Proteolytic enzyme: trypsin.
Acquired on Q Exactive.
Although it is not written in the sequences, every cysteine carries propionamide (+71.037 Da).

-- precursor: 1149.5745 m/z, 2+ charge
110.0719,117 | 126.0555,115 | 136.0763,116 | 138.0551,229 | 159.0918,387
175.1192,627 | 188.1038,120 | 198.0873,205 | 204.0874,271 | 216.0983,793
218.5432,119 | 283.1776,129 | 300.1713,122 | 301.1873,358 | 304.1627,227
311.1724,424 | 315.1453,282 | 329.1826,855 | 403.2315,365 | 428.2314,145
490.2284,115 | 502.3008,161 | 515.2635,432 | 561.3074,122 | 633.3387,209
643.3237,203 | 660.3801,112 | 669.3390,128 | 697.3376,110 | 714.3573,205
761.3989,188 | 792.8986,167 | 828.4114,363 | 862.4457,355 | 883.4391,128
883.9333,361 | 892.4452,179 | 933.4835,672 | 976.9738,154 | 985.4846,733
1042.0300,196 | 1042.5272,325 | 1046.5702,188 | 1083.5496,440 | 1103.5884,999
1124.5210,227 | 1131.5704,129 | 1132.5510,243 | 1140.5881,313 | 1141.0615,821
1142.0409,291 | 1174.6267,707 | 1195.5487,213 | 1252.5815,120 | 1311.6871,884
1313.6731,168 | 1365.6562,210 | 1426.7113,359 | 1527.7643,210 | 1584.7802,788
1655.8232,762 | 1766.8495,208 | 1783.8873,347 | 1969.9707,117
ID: NTLWQAGTDHAGIATQMVVER
Conf.: very high, 99%
Molecular formula: C98H156N30O32S
Calculated monoisotopic mass: 2297.1223 Da
Precursor error: +5.3 ppm
Share of listed intensity explained: 87%
Bond coverage: 19 of 20
Measured neutral mass: 2297.134 Da
Residues whose order the peaks leave open: N1-T2
Matched peaks:
- 110.0719: imm. H
- 159.0918: imm. W
- 175.1192: y1
- 188.1038: a2
- 198.0873: b2-18
- 216.0983: b2
- 300.1713: LW internal
- 301.1873: a3
- 304.1627: y2
- 311.1724: b3-18
- 315.1453: WQ internal
- 329.1826: b3
- 403.2315: y3
- 428.2314: LWQ internal
- 502.3008: y4
- 515.2635: b4
- 633.3387: y5
- 643.3237: b5
- 697.3376: b6-17
- 714.3573: b6
- 761.3989: y6
- 792.8986: y15(2+)
- 828.4114: y16(2+)
- 862.4457: y7
- 883.4391: y17-18(2+)
- 883.9333: y17-17(2+)
- 892.4452: y17(2+)
- 933.4835: y8
- 976.9738: y18-17(2+)
- 985.4846: y18(2+)
- 1042.0300: y19(2+)
- 1042.5272: y19(2+) 13C
- 1046.5702: y9
- 1083.5496: y20-18(2+)
- 1103.5884: y10
- 1124.5210: b10
- 1141.0615: precursor-17(2+)
- 1174.6267: y11
- 1195.5487: b11
- 1252.5815: b12
- 1311.6871: y12
- 1365.6562: b13
- 1426.7113: y13
- 1527.7643: y14
- 1584.7802: y15
- 1655.8232: y16
- 1766.8495: y17-17
- 1783.8873: y17
- 1969.9707: y18